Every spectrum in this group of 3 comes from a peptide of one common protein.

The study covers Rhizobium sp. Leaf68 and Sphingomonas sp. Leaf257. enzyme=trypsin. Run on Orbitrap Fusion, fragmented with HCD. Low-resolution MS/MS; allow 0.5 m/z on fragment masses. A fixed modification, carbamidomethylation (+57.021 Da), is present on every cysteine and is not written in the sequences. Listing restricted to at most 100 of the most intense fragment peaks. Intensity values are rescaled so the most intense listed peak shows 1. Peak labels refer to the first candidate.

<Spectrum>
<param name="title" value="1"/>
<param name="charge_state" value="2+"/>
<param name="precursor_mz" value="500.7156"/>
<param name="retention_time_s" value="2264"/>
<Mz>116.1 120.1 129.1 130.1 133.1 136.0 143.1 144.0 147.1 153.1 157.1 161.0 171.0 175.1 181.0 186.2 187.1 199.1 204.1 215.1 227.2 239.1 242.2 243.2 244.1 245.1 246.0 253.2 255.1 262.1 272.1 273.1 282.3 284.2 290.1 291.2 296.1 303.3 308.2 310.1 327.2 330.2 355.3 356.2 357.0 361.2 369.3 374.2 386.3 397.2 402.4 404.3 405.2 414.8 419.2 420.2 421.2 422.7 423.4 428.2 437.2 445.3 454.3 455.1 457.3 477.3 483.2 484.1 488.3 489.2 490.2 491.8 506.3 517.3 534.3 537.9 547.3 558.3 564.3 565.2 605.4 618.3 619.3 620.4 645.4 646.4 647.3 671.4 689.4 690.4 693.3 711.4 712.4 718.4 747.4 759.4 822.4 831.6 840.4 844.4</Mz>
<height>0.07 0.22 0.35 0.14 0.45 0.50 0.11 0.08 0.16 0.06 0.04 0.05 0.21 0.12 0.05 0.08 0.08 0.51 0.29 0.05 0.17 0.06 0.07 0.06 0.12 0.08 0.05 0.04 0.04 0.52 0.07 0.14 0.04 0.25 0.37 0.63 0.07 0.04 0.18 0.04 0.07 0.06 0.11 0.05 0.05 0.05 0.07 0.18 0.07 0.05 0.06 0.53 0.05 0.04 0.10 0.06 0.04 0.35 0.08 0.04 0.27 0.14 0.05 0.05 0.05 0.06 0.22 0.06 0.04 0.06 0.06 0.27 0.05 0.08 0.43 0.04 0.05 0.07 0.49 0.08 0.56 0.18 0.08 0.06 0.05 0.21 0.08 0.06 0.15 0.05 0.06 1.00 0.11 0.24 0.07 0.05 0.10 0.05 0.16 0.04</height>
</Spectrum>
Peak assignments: 147.1 is y1 +K, 204.1 is y2 +G, 291.2 is y3 +S, 404.3 is y4 +L, 564.3 is y5 +C, 711.4 is y6 +F, 840.4 is y7 +E, 290.1 is b2 +CE, 437.2 is b3 +F, 129.1 is y1-H2O, 186.2 is y2-H2O, 187.1 is y2-NH3, 386.3 is y4-H2O, 547.3 is y5-NH3, 822.4 is y7-H2O, 272.1 is b2-H2O, 419.2 is b3-H2O, 133.1 is a1, 262.1 is a2, 491.8 is prec-H2O++, 120.1 is F immonium, 405.2 is y4 M+1, 565.2 is y5 M+1, 712.4 is y6 M+1
Proposed peptide: CEFCLSGK
Certainty: confident
Runners-up: n/a

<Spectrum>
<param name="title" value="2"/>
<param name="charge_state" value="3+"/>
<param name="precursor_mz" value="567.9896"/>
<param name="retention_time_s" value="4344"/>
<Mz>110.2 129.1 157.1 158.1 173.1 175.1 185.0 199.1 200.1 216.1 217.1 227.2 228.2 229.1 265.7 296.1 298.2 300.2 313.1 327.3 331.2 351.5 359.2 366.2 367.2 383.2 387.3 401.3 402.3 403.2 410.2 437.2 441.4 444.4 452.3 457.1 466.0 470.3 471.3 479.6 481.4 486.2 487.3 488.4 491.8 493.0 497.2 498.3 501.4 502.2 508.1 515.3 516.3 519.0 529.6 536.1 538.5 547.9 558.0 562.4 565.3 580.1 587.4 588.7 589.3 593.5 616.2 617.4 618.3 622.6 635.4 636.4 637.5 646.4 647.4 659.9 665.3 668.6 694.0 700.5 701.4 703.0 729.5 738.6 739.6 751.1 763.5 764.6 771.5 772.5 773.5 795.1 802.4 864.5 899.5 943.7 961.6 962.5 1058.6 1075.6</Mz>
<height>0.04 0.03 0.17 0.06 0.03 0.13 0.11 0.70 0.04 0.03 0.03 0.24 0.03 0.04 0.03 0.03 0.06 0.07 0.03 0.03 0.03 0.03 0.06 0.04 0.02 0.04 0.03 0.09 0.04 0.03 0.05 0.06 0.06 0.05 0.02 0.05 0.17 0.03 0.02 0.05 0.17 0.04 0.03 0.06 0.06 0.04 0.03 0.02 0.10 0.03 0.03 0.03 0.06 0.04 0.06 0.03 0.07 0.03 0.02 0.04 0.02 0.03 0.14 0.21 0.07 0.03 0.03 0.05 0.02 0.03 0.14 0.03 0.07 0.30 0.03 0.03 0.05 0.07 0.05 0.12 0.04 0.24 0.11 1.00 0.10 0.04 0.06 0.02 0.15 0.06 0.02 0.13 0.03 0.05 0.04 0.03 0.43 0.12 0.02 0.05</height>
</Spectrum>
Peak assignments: 175.1 is y1 +R, 359.2 is y3 +LA, 488.4 is y4 +E, 635.4 is y5 +F, 763.5 is y6 +K, 864.5 is y7 +T, 961.6 is y8 +P, 481.4 is y8++, 1075.6 is y9 +N, 588.7 is y10++ +T, 646.4 is y11++ +D, 703.0 is y12++ +I, 738.6 is y13++ +A, 795.1 is y14++ +I, 227.2 is b2 +II, 298.2 is b3 +A, 157.1 is y1-H2O, 199.1 is a2, 636.4 is y5 M+1, 962.5 is y8 M+1
Proposed peptide: IIAIDTNPTKFELAR
Certainty: confident
Runners-up: n/a

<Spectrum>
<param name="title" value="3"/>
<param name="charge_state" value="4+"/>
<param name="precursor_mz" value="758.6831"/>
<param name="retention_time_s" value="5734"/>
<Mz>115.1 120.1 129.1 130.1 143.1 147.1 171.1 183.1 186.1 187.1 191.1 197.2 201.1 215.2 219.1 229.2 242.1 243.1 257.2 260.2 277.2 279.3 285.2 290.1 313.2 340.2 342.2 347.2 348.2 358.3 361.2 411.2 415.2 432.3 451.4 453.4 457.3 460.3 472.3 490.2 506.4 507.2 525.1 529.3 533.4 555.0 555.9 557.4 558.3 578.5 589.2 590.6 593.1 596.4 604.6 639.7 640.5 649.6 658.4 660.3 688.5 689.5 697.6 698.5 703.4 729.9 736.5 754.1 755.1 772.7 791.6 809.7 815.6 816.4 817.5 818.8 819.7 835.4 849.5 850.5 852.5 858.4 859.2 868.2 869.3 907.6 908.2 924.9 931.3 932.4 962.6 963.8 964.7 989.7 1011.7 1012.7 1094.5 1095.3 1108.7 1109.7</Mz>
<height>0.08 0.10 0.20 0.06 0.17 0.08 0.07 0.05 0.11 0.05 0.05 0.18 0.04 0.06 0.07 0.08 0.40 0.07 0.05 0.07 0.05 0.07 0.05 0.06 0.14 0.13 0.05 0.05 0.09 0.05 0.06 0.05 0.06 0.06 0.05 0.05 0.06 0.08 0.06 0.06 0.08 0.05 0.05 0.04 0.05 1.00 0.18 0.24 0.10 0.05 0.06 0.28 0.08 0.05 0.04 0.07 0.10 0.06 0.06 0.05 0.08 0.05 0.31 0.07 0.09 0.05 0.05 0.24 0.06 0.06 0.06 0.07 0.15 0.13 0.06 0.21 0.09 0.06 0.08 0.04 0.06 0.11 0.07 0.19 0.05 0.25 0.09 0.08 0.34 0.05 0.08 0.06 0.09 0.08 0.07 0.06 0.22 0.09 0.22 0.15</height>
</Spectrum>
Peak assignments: 147.1 is y1 +K, 260.2 is y2 +I, 472.3 is y4 +VL, 658.4 is y6 +GE, 1011.7 is y9 +PQK, 506.4 is y9++, 1108.7 is y10 +P, 555.0 is y10++, 590.6 is y11++ +A, 754.1 is y14++ +IDV, 818.8 is y15++ +E, 868.2 is y16++ +V, 1094.5 is y20++, 858.4 is y24+++, 907.6 is y25+++ +F, 931.3 is y26+++ +A, 143.1 is b2 +AA, 242.1 is b3 +V, 313.2 is b4 +A, 460.3 is b5 +F, 589.2 is b6 +E, 660.3 is b7 +A, 129.1 is y1-H2O, 115.1 is a2, 697.6 is y19+++ or y13++, 120.1 is F immonium, 1109.7 is y10 M+1
Proposed peptide: AAVAFEAGKPLEIVEIDVAPPQKGEVLIK
Certainty: confident
Runners-up: n/a

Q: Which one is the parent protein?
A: S-(hydroxymethyl)glutathione dehydrogenase (HKX05_05170, A0A7Y7UTL0, Sphingomonas sanguinis).

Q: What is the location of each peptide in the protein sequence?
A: AAVAFEAGKPLEIVEIDVAPPQKGEVLIK (5-33), CEFCLSGK (95-102), IIAIDTNPTKFELAR (214-228).

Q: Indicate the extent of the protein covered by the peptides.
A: Coverage: 52 of 369 residues, 14%.